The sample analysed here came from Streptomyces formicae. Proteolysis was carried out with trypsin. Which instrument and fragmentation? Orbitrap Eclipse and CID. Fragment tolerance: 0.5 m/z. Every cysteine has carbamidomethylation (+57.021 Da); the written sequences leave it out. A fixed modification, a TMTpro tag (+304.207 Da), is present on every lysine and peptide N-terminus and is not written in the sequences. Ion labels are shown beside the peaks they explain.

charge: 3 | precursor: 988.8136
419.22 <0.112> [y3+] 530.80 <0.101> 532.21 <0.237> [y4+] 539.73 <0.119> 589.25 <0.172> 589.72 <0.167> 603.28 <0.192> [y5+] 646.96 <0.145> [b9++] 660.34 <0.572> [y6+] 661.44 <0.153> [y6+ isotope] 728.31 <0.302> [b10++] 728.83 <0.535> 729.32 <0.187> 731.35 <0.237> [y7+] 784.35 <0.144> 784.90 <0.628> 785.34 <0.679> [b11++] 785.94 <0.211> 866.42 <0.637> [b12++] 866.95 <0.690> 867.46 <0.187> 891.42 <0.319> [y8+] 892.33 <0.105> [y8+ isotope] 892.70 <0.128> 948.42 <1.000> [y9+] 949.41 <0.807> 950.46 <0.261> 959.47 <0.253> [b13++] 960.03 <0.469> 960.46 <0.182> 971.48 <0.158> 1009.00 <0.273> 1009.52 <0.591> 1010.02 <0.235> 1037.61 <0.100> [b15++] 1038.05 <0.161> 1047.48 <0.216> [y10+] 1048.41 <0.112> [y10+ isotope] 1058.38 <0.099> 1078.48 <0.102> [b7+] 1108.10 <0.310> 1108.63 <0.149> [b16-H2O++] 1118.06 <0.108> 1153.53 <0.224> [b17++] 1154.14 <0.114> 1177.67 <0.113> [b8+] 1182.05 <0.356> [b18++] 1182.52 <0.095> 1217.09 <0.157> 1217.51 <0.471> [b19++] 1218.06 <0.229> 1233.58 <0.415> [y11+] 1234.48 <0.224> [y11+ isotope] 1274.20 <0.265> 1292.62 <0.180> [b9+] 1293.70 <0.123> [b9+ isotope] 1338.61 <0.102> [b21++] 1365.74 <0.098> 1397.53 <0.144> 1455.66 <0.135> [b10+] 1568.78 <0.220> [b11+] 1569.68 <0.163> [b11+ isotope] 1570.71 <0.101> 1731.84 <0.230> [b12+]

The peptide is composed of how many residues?
Its length is 23 residues.

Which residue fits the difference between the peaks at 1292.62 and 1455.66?
Between the peaks lies a gap of 163.04, matching tyrosine (Y), for which the residue mass is 163.06.

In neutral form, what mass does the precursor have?
2963.419 Da = 3 × (m/z − 1.00728).

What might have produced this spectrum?
TVDDLTEVDYLYWVGCAGALEDR
Est. probability: 99%

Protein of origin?
Iron-sulfur-binding reductase (KY5_4231c, A0A291QC13), residues 469 to 491.

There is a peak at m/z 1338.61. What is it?
mz=1338.61; ion=b21++; description=the first 21 residues (TVDDLTEVDYLYWVGCAGALE), charge 2+

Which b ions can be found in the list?
b7, b8, b9, b10, b11, b12, b13, b15, b17, b18, b19 and b21.